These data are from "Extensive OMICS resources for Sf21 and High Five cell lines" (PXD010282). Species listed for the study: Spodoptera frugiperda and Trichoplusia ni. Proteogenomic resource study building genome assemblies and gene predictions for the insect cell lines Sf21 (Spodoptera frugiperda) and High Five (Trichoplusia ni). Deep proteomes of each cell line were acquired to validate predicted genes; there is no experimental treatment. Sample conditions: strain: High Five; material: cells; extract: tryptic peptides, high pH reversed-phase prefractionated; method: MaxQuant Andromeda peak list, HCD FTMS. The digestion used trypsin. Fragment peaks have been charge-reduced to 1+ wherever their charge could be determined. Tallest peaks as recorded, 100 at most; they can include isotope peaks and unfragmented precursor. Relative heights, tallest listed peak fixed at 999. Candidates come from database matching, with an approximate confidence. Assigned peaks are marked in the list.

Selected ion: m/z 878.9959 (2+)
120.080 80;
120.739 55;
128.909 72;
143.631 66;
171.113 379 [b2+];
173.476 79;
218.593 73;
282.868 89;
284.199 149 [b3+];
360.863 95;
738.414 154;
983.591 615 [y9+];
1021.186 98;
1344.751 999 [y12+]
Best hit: VALEPTYPSQLAQLVK (90%)
Precursor error: +0.1 ppm | Explained intensity: 71% | Backbone bonds with an ion: 4 of 15 | Organism: Trichoplusia ni | Measured neutral mass: 1755.977 Da | Residues the ladder does not order: V1-A2, P5-Y7, P8-K16